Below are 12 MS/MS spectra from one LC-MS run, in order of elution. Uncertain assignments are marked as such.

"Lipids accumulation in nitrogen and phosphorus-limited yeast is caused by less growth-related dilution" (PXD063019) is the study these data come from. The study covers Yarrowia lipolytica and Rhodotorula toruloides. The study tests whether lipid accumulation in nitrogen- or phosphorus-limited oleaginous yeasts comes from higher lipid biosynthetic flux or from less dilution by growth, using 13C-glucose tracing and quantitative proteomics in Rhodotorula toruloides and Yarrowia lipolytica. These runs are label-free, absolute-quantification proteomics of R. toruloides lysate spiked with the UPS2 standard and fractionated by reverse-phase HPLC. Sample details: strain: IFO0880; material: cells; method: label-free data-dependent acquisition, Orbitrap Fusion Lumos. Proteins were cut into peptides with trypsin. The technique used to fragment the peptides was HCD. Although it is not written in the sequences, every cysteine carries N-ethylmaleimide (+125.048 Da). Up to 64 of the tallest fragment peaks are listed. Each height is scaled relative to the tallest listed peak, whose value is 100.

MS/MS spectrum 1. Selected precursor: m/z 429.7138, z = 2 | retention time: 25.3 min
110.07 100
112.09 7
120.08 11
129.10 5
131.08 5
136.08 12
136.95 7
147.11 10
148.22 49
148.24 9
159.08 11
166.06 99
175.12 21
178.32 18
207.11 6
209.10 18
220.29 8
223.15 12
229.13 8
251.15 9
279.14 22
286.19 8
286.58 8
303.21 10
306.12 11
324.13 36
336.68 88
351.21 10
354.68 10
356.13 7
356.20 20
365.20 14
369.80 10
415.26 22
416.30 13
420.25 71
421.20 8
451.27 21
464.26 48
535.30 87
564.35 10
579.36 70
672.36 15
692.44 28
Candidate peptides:
  DAHAAFAR (prob. 0.75)
Identified fragments:
  110.07 H immonium
  336.68 y6^2
  535.30 y5
  464.26 y4
  324.13 b3
  175.12 y1
  209.10 internal AH
  672.36 y6
  306.12 b3-H2O
  120.08 F immonium
  159.08 a2
  421.20 p-NH3^2
  229.13 y2-NH3
  112.09 R-NH3 immonium

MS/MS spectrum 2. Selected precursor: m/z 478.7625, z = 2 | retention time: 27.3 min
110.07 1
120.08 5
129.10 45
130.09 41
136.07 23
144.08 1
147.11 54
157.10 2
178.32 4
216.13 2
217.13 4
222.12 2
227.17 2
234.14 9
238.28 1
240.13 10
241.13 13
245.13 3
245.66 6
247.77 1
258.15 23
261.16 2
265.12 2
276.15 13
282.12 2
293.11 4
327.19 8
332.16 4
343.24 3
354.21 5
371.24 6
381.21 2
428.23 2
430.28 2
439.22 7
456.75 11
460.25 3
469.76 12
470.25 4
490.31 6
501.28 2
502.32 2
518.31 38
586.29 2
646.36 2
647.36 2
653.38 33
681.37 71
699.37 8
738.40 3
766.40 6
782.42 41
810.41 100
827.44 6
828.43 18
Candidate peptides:
  TRIFYEK (prob. 0.95)
Stretches of unproven order: none
Identified fragments:
  810.41 b6
  681.37 b5
  147.11 y1
  129.10 y1-H2O
  130.09 y1-NH3
  782.42 a6
  518.31 b4
  653.38 a5
  136.07 Y immonium
  258.15 y2-H2O
  276.15 y2
  241.13 b2-NH3
  469.76 p-H2O^2
  699.37 y5
  439.22 y3
  490.31 a4
  371.24 b3
  354.21 b3-NH3
  120.08 F immonium
  470.25 p-NH3^2
  293.11 internal YE
  343.24 a3
  428.23 y6^2
  265.12 internal YE-CO
  501.28 b4-NH3
  261.16 internal IF

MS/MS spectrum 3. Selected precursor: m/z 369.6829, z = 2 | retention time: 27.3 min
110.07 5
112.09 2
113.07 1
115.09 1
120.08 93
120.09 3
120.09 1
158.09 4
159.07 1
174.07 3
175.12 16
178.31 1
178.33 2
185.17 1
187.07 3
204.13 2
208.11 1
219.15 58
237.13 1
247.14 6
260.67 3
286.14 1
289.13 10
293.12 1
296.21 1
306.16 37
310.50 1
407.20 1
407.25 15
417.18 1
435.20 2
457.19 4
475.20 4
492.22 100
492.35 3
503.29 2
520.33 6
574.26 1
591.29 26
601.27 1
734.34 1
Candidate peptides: no confident match

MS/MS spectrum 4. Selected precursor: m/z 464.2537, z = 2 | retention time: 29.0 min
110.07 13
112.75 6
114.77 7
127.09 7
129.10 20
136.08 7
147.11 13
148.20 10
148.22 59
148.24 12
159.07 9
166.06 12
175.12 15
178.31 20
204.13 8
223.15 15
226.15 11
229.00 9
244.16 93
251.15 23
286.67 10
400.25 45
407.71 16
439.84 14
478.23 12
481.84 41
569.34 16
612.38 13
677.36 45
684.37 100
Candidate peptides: unassigned

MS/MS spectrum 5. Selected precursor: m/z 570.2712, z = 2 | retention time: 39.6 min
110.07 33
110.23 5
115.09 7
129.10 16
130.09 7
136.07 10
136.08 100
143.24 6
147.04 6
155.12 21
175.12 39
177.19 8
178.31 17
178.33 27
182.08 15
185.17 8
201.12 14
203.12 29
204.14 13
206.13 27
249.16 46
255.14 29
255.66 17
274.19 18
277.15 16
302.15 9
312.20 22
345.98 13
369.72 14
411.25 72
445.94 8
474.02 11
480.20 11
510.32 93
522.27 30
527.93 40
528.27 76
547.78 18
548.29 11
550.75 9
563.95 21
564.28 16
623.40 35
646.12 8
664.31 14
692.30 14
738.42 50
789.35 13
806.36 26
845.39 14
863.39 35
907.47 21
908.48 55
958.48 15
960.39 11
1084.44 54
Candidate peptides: no peptide assigned

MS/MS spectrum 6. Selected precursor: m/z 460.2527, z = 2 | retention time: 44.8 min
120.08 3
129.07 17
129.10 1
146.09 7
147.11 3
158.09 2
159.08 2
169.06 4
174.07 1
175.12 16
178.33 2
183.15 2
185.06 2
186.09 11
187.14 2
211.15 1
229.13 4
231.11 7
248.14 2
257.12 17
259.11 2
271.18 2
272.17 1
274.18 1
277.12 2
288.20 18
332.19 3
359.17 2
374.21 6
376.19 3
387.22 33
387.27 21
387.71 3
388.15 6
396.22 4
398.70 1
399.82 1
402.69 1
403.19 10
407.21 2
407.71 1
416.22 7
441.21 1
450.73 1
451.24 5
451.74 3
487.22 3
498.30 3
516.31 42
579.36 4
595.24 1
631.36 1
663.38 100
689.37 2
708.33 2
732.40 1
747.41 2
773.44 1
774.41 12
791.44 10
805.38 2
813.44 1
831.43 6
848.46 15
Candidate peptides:
  AGQFEVLR (prob. 0.98)
Stretches of unproven order: none
Identified fragments:
  663.38 y5
  516.31 y4
  387.22 y6-H2O^2
  387.27 y3
  288.20 y2
  257.12 b3
  129.07 b2
  175.12 y1
  848.46 y7
  774.41 y6-NH3
  186.09 internal GQ
  791.44 y6
  416.22 y7-NH3^2
  831.43 y7-NH3
  451.24 p-H2O^2
  396.22 y6^2
  229.13 a3
  498.30 y4-H2O
  332.19 y5^2
  387.71 y6-NH3^2
  120.08 F immonium
  451.74 p-NH3^2
  259.11 internal FE-H2O
  277.12 internal FE
  271.18 y2-NH3
  158.09 y1-NH3

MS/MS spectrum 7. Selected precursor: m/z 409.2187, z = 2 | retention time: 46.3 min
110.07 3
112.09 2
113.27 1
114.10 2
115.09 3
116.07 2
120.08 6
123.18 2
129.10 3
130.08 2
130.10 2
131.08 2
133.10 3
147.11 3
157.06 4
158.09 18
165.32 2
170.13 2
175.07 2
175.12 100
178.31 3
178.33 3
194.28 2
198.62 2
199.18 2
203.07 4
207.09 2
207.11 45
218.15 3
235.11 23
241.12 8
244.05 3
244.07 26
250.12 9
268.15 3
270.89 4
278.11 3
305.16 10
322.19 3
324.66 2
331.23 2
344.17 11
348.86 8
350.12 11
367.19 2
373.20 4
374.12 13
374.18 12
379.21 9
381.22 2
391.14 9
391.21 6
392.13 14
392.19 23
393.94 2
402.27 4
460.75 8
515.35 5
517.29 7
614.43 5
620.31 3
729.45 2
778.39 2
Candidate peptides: no peptide assigned

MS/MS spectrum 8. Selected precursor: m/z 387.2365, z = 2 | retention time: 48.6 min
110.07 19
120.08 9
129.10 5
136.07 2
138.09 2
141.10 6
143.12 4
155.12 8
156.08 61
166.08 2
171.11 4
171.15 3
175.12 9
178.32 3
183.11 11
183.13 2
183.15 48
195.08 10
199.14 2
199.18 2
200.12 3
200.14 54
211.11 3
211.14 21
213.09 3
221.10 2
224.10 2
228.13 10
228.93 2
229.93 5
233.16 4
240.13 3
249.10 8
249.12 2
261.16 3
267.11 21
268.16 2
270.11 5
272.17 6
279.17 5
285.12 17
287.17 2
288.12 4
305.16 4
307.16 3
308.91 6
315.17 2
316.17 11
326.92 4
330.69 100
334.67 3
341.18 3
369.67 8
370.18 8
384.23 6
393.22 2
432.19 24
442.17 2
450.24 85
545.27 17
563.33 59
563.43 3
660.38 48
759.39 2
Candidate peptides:
  IPIGAFR (prob. 0.75)
Identified fragments:
  330.69 y6^2
  450.24 y4
  563.33 y5
  183.15 a2
  660.38 y6
  211.14 b2
  175.12 y1
  120.08 F immonium
  143.12 internal IG-CO
  305.16 y2-NH3
  171.11 internal IG
  393.22 y3
  268.16 internal PIG

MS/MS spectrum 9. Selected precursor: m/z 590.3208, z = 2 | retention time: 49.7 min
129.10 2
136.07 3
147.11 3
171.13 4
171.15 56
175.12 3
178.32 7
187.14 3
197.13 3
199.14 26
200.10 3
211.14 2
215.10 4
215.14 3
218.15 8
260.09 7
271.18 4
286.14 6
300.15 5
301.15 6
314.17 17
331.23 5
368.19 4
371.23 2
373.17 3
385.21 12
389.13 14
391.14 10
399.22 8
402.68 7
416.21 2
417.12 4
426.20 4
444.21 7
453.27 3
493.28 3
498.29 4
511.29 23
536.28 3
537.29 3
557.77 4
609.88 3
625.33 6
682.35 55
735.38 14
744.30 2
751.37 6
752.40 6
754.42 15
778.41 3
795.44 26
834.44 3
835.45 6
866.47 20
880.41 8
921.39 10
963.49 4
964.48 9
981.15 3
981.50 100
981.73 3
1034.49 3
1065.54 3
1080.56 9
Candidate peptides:
  VVDELRSAYK (prob. 0.40)
Identified fragments:
  981.50 y8
  171.15 a2
  199.14 b2
  866.47 y7
  314.17 b3
  1080.56 y9
  964.48 y8-NH3
  963.49 y8-H2O
  215.10 internal VD
  147.11 y1
  136.07 Y immonium
  129.10 y1-H2O

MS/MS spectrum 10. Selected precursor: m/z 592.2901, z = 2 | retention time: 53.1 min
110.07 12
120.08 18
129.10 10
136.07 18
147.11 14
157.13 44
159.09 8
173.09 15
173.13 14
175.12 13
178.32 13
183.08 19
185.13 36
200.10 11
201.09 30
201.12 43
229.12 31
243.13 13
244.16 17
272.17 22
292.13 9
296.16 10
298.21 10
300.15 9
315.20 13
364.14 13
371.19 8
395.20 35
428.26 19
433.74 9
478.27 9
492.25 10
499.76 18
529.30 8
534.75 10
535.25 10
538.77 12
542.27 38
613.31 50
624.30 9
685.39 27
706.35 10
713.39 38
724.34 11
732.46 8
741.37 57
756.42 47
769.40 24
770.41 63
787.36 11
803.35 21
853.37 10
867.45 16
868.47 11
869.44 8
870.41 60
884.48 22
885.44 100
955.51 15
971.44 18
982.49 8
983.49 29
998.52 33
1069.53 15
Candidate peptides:
  EALEQAFGYR (prob. 0.99)
Stretches of unproven order: E1-A2, G8-Y9
Identified fragments:
  870.41 y7
  741.37 y6
  613.31 y5
  542.27 y4
  395.20 y3
  201.09 b2
  983.49 y8
  183.08 b2-H2O
  136.07 Y immonium
  120.08 F immonium
  173.09 a2
  175.12 y1
  724.34 y6-NH3
  492.25 y8^2
  296.16 b3-H2O
  371.19 y6^2

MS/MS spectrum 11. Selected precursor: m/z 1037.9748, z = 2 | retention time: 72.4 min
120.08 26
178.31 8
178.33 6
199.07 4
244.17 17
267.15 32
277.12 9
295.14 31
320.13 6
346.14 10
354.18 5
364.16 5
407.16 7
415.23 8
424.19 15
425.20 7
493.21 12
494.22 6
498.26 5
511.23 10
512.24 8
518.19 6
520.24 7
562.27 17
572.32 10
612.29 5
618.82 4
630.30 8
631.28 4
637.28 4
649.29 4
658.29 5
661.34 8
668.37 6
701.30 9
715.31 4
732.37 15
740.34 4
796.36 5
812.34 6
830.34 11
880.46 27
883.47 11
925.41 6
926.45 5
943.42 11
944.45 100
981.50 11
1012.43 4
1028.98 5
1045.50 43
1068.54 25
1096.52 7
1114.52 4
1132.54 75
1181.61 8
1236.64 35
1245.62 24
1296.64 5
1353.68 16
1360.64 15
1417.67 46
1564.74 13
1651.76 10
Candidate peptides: unassigned

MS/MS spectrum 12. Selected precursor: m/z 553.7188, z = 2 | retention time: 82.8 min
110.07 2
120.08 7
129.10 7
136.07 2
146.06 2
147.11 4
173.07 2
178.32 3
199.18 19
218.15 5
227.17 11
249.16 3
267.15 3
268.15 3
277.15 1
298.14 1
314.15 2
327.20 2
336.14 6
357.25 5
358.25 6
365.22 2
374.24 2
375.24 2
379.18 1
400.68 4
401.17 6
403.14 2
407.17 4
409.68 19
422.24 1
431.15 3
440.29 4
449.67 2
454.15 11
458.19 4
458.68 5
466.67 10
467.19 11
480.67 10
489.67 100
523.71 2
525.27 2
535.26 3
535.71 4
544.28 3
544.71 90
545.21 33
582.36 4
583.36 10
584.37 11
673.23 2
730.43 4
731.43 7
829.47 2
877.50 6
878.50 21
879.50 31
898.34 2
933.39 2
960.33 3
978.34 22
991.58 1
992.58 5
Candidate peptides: unassigned